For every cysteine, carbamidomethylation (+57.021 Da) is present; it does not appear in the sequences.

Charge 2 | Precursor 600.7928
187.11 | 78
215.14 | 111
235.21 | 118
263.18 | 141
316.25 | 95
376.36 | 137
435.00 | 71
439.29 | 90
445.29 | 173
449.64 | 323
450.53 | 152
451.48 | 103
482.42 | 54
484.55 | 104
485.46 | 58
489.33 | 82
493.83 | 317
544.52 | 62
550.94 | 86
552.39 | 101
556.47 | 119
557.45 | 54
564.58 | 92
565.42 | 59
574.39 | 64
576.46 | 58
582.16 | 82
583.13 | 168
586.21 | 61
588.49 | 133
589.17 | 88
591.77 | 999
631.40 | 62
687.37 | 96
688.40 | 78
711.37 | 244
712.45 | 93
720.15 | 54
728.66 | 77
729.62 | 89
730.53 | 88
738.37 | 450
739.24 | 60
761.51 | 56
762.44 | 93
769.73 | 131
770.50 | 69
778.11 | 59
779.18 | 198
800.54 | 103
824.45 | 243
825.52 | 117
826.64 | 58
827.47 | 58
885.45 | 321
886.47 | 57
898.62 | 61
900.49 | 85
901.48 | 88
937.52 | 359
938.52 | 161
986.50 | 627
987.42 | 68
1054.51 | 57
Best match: DVTFGELYEK (secure, 99%)
Theoretical neutral mass: 1199.5710 Da
Mass error: +0.0 ppm
Peak labels: 439.29 (y3), 552.39 (y4), 738.37 (y6), 885.45 (y7), 986.50 (y8), 493.83 (y8 2+), 215.14 (b2), 316.25 (b3), 762.44 (b7), 1054.51 (b9), 445.29 (b4-H2O), 631.40 (b6-H2O), 187.11 (a2), 591.77 (p-H2O 2+), 739.24 (y6 M+1), 886.47 (y7 M+1), 987.42 (y8 M+1)

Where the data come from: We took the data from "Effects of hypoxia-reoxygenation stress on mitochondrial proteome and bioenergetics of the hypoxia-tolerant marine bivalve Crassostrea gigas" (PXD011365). Taxon: Magallana gigas. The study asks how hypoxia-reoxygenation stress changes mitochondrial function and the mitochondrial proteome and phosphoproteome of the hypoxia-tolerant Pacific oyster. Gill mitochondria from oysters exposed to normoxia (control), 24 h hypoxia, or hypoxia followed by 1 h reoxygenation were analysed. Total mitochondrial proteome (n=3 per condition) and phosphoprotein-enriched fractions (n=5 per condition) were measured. Conditions of this sample: material: gill mitochondria; extract: phosphoprotein-enriched mitochondrial proteins. Digest: trypsin. Fragment m/z values are accurate only to about 0.5.